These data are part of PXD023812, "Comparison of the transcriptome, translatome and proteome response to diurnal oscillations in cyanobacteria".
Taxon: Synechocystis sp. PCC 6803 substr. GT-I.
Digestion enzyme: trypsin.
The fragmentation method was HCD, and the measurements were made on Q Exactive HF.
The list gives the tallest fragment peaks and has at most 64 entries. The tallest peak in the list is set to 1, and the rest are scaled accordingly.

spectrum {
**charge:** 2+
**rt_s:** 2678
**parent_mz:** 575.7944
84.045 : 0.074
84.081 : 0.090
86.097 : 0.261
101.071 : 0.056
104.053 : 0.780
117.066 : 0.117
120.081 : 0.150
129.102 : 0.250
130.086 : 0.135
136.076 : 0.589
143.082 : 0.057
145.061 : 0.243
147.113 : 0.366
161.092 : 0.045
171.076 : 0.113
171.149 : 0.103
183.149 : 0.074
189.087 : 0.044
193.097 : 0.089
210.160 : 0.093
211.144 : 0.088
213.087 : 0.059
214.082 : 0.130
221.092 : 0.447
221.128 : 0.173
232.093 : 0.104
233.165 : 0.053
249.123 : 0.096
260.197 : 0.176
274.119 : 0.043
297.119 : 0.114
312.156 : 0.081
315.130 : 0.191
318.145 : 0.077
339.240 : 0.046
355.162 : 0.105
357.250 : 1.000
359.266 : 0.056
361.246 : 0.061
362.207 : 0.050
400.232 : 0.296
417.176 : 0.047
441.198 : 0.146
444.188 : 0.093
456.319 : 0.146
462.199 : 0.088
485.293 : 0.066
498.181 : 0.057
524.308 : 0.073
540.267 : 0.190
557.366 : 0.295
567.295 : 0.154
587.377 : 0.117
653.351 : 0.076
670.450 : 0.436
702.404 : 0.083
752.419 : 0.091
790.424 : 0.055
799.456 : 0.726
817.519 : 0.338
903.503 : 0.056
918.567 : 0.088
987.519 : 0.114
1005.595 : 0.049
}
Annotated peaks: imm(M) (104.053), y7 (799.456), imm(Y) (136.076), b2 (221.092), y1 (147.113), y7++ (400.232), imm(L/I) (86.097), y1-H2O (129.102), PDVEV internal (540.267), y2 (260.197), PDVE internal (441.198), y1-NH3 (130.086), y5 (587.377), y9 (987.519), imm(K-NH3) (84.081), a2 (193.097), y6 (702.404), PDV internal (312.156), PDVEVL internal (653.351), imm(E-H2O) (84.045), y3 (359.266)
Putative peptide: YGMPDVEVLK
Estimated confidence: 0.99
Mods: none
Explained intensity: 48%
Bond coverage: 8 of 9
Protein match: Nitrate/nitrite binding protein NrtA (nrtA, P73452)
Protein positions: 89-98
Taxon: Synechocystis sp.
Further peaks fit a co-eluting peptide: SGSTFITVPLK, 2+, precursor 575.33. Ions: b2 (145.061), b3 (232.093), y3 (357.250), y4 (456.319), y5 (557.366), y6 (670.450), y7 (817.519), y8 (918.567), y9 (1005.595)